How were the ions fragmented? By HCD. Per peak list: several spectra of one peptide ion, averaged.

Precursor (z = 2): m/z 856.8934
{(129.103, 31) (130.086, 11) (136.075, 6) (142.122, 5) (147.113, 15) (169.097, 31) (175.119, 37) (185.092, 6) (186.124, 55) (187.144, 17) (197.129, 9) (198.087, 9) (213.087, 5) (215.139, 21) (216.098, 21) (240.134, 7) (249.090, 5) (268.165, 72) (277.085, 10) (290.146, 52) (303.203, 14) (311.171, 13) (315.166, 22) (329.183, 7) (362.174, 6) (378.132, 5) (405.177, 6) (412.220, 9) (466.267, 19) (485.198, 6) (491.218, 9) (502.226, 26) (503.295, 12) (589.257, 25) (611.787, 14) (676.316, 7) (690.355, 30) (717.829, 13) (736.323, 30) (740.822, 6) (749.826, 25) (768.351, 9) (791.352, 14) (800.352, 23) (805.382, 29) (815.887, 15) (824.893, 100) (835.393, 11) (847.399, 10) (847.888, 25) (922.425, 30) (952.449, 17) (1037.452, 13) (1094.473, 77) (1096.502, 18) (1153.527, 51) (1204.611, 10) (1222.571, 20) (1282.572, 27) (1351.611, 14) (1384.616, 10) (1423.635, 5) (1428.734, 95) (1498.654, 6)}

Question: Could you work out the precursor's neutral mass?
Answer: First m/z − 1.00728, then × 2: 1711.772 Da.

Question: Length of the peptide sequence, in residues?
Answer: 15 residues long.

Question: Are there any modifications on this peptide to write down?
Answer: Reportable modification: yes; oxidation on M3.

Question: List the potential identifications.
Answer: LTM(ox)EKGDSVFSPDDR (0.99)

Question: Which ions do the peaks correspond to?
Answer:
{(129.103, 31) [?] (130.086, 11) [?] (136.075, 6) [?] (142.122, 5) [?] (147.113, 15) [?] (169.097, 31) [?] (175.119, 37) [y1] (185.092, 6) [?] (186.124, 55) [?] (187.144, 17) [a2] (197.129, 9) [b2-H2O] (198.087, 9) [?] (213.087, 5) [?] (215.139, 21) [b2] (216.098, 21) [?] (240.134, 7) [?] (249.090, 5) [?] (268.165, 72) [?] (277.085, 10) [?] (290.146, 52) [y2] (303.203, 14) [?] (311.171, 13) [?] (315.166, 22) [int EKG] (329.183, 7) [?] (362.174, 6) [b3] (378.132, 5) [int TM(ox)E] (405.177, 6) [int M(ox)EK] (412.220, 9) [?] (466.267, 19) [?] (485.198, 6) [y4-NH3] (491.218, 9) [b4] (502.226, 26) [y4] (503.295, 12) [?] (589.257, 25) [y5] (611.787, 14) [y11++] (676.316, 7) [?] (690.355, 30) [?] (717.829, 13) [y13-CH4SO++] (736.323, 30) [y6] (740.822, 6) [y13-H2O++] (749.826, 25) [y13++] (768.351, 9) [y14-CH4SO++] (791.352, 14) [b7] (800.352, 23) [y14++] (805.382, 29) [?] (815.887, 15) [?] (824.893, 100) [p-CH4SO++] (835.393, 11) [y7] (847.399, 10) [?] (847.888, 25) [p-H2O++] (922.425, 30) [y8] (952.449, 17) [?] (1037.452, 13) [y9] (1094.473, 77) [y10] (1096.502, 18) [?] (1153.527, 51) [?] (1204.611, 10) [?] (1222.571, 20) [y11] (1282.572, 27) [?] (1351.611, 14) [y12] (1384.616, 10) [?] (1423.635, 5) [b13] (1428.734, 95) [?] (1498.654, 6) [y13]}

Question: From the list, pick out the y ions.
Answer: y1, y2, y4, y5, y6, y7, y8, y9, y10, y11, y12, y13 and y14.

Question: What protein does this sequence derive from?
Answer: Argininosuccinate synthase (argG, P0A6E4), residues 387 to 401.

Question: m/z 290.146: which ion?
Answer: m/z 290.146 is identified as y2, representing the last 2 residues (DR), charge 1+.